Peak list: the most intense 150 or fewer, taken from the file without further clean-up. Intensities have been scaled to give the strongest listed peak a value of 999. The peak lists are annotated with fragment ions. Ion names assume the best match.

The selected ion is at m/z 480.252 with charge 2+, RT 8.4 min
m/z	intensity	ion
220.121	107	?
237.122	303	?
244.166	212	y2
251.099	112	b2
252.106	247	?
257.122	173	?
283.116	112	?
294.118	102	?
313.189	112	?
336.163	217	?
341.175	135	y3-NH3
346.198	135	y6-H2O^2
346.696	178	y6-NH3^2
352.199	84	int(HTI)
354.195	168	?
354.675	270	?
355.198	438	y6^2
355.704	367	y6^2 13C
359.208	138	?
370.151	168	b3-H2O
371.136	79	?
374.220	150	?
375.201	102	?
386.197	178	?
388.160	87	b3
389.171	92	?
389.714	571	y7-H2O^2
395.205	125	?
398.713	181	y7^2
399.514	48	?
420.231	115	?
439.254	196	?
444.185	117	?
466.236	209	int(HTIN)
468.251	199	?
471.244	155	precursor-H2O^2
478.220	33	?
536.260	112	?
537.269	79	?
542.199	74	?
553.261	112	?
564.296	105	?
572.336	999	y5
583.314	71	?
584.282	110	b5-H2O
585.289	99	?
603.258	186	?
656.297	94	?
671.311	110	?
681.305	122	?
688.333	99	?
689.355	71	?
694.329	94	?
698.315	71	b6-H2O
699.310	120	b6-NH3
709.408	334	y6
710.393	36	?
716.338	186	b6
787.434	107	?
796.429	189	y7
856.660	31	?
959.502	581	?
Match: YSHTINPK
Confidence: 98%
Runners-up: n/a
Modifications: none
Chemical formula: C43H66N12O13
Calculated monoisotopic mass: 958.4872 Da
Cleavages seen: 4 of 7
Taxon: Flavobacterium johnsoniae
Residues the ladder does not order: T4-N6, P7-K8

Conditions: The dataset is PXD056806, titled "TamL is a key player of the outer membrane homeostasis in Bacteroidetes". The biological source of the sample is Flavobacterium johnsoniae. The digestion used trypsin. Spectrometer: timsTOF Pro.